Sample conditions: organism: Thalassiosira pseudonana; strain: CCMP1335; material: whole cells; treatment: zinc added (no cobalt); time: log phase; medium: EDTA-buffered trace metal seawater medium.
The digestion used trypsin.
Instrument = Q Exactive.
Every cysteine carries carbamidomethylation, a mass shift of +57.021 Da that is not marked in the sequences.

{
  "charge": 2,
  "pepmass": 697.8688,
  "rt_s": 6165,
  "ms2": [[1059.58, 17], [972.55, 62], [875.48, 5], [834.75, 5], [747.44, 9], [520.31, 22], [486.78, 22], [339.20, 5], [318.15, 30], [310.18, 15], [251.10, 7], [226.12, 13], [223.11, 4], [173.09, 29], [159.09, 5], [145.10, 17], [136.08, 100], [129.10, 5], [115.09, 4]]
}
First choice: ATYSPQLNPIYK - near certain
Formula: C65H99N15O19; Calculated monoisotopic mass: 1393.7242 Da; Mass error: -0.8 ppm; Bonds covered: 6 of 11; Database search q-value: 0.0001; Protein match: Cytochrome c oxidase subunit 1 (cox1, A0A8F0WFL2); Neutral mass: 1393.723 Da
Marked peaks: 136.08 -> imm. Y, 972.55 -> y8, 318.15 -> b3-H2O, 173.09 -> b2, 520.31 -> y4, 486.78 -> y8 2+, 1059.58 -> y9, 145.10 -> a2, 310.18 -> y2, 226.12 -> internal PQ, 747.44 -> y6, 251.10 -> internal YS, 129.10 -> y1-H2O, 339.20 -> internal PQL, 223.11 -> internal YS-CO